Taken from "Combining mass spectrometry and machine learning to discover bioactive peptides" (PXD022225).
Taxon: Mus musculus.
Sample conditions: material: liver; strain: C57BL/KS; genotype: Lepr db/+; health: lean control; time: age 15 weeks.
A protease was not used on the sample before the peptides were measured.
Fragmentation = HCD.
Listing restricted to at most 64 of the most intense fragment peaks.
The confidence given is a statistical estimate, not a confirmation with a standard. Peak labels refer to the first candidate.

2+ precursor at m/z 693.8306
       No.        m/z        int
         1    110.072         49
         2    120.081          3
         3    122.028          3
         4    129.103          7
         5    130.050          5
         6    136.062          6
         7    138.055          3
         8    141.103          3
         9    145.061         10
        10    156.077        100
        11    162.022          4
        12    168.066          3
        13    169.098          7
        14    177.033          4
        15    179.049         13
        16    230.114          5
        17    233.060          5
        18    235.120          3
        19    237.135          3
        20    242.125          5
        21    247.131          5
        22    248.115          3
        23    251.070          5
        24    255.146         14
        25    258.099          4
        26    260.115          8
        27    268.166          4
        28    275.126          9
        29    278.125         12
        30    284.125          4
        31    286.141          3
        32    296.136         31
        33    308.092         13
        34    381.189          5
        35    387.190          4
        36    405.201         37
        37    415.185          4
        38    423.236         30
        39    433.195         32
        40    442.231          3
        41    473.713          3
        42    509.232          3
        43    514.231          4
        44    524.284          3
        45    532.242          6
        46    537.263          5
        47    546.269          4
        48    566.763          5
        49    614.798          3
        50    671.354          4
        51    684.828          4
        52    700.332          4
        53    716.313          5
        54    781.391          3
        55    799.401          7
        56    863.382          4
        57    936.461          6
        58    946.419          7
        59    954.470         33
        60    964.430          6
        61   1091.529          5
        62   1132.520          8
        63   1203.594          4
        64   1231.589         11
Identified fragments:
y1: 156.08
y2: 255.15
y4: 423.24
y5: 524.28
y6: 671.35
y9: 954.47
y10: 1091.53
y10^2: 546.27
y11^2: 614.80
b3: 296.14
b4: 433.20
b7: 716.31
b8: 863.38
b9: 964.43
b11: 1132.52
b11^2: 566.76
b12: 1231.59
y2-18: 237.14
y9-18: 936.46
y10-18^2: 537.26
b3-18: 278.13
b4-18: 415.19
b9-18: 946.42
b9-18^2: 473.71
a4: 405.20
a12: 1203.59
precursor-18^2: 684.83
int. PA-28: 141.10
int. PA: 169.10
int. HP: 235.12
int. HH-28: 247.13
int. PAV: 268.17
int. HH: 275.13
int. PAD: 284.13
int. PADFT: 532.24
Imm-H: 110.07
Imm-F: 120.08
Putative peptide: ASHHPADFTPAVH - 0.99
Modifications: none | Chemical formula: C62H87N19O18 | Monoisotopic mass: 1385.6476 Da | Intensity explained: 77% | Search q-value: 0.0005 | Neutral mass: 1385.647 Da